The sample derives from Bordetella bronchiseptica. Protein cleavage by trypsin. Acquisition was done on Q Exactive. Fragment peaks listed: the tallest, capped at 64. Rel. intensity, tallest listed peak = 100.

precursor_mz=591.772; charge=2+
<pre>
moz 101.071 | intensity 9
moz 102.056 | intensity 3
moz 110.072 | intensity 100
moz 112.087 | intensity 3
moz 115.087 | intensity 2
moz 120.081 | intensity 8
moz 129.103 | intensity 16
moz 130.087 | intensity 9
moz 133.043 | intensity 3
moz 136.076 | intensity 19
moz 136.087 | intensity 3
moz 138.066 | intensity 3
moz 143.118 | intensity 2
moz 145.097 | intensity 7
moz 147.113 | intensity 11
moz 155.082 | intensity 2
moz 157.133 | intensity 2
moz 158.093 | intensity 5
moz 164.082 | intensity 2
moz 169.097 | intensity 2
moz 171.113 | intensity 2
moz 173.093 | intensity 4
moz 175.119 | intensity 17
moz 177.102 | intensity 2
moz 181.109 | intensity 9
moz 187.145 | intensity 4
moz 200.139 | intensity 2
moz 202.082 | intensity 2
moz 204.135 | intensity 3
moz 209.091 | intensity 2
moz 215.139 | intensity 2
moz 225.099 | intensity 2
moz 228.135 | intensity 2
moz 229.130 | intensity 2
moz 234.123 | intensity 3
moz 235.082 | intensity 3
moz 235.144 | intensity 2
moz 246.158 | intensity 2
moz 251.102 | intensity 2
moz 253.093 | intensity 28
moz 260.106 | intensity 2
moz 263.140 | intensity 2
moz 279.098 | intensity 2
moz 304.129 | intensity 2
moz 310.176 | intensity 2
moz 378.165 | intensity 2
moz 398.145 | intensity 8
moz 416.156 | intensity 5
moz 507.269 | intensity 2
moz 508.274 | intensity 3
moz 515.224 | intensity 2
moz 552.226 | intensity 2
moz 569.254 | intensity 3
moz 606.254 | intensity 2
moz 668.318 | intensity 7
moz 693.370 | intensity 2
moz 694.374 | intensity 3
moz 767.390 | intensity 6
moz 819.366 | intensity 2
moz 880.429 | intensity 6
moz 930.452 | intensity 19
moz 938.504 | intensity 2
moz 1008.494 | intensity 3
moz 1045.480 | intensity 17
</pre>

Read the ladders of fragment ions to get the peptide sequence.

Precursor m/z = 591.772, charge = 2+, neutral mass = 1181.529 Da.

Here is the y series, read from the C-terminus and starting from water plus a proton (19.018):
y1 175.119: +156.101 = R
y2 246.158: +71.039 = A
y4 569.254: +323.096 = a gap (could be C(+57.02) + Y, in either order)
y5 668.318: +99.064 = V
y6 767.390: +99.072 = V
y7 930.452: +163.062 = Y
y8 1045.480: +115.028 = D
Beyond the last y ion, up to the whole peptide (MH+): 137.06 = H

In the b series, reading runs from the N-terminus and begins at a proton (1.007):
b2 253.093: +252.086 = a gap (could be D + H, in either order)
b3 416.156: +163.063 = Y
b4 515.224: +99.068 = V

Sequence with mass gaps: HDYVV[gap 323.096]AR.

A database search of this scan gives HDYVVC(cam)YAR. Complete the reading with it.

Gap 323.096 -> C(cam)Y (323.094)
The peptide's calculated mass is 1181.529 Da.

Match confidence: confident
Assigned peaks: 110.072 imm. H | 112.087 imm. R-NH3 | 133.043 imm. C(cam) | 136.076 imm. Y | 158.093 y(1)-NH3 | 175.119 y(1) | 225.099 a(2) | 229.130 y(2)-NH3 | 235.082 b(2)-H2O | 235.144 int. YV-CO | 246.158 y(2) | 251.102 int. DY-CO | 253.093 b(2) | 260.106 int. VC(cam) | 263.140 int. YV | 279.098 int. DY | 378.165 int. DYV | 398.145 b(3)-H2O | 416.156 b(3) | 515.224 b(4) | 552.226 y(4)-NH3 | 569.254 y(4) | 668.318 y(5) | 767.390 y(6) | 930.452 y(7) | 1045.480 y(8)